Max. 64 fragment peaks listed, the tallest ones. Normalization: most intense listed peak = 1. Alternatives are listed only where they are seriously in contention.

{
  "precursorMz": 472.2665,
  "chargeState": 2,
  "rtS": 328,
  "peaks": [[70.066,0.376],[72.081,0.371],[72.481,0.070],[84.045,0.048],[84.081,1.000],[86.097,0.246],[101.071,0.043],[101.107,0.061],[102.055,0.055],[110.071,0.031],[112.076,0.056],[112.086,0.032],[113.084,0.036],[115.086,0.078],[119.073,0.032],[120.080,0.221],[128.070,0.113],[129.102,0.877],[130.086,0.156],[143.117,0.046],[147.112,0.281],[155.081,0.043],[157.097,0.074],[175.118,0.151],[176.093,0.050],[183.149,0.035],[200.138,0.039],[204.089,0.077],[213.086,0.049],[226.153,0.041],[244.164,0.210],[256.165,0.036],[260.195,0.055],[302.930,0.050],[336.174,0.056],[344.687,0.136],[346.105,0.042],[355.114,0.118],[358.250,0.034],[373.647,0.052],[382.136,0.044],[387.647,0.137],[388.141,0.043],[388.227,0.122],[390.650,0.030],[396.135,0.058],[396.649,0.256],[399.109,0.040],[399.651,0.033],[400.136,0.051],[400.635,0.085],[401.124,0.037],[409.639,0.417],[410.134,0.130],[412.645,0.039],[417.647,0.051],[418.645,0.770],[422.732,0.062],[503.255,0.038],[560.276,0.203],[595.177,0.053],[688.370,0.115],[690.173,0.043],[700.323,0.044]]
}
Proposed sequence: VGVKGDGGVR 99%
PTMs: none
Elemental formula: C39H70N14O13
Mass error: -6.6 ppm
Matched intensity: 39%
Cleavages seen: 7 of 9
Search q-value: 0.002
Taxon: Nitrospira moscoviensis
Stretches of unproven order: G7-V9
Peak assignments:
| m/z | ion |
|---|---|
| 175.118 | y1 |
| 388.227 | y4 |
| 503.255 | y5 |
| 560.276 | y6 |
| 688.370 | y7 |
| 344.687 | y7^2 |
| 422.732 | y9^2 |
| 157.097 | b2 |
| 256.165 | b3 |
| 336.174 | y7-NH3^2 |
| 129.102 | a2 |
| 72.081 | imm. V |
| 84.081 | imm. K-NH3 |
| 101.107 | imm. K |
| 112.086 | imm. R-NH3 |

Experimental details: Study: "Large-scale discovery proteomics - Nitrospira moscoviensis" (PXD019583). This sample is of Nitrospira moscoviensis origin. Proteolytic enzyme: trypsin. Analysis was carried out on Q Exactive.